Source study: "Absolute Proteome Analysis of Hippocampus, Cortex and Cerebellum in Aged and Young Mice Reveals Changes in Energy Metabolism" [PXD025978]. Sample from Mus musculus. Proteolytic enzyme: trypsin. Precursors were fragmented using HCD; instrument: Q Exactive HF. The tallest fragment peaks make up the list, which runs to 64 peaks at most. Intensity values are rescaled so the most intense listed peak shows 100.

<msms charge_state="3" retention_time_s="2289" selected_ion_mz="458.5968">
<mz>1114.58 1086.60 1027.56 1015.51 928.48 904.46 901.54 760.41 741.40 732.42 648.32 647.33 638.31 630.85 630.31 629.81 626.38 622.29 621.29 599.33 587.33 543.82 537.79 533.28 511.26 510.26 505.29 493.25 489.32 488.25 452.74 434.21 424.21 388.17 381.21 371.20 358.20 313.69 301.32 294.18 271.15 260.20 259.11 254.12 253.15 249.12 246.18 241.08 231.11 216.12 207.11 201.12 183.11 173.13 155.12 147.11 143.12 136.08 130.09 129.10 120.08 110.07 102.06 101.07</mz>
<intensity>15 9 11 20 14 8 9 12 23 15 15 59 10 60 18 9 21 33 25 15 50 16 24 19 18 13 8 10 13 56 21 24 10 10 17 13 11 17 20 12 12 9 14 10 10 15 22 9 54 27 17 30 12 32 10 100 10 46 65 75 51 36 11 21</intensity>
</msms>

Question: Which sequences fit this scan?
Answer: LSSGQAERVSLVK
How sure: 0.99

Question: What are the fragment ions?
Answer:
  147.11 y1
  129.10 y1-18
  130.09 y1-17
  630.85 y12^2
  587.33 y11^2
  173.13 a2
  201.12 b2
  246.18 y2
  101.07 imm(Q)
  1015.51 b10
  543.82 y10^2
  928.48 b9
  183.11 b2-18
  102.06 imm(E)
  901.54 y8
Another precursor seems to contribute: NRYVNIVAYDHSRVK/4 at m/z 459.25, with b2 271.15, b3 434.21, y4 489.32, b4 533.28, y5 626.38, b5 647.33, y6 741.40, b6 760.41, y7 904.46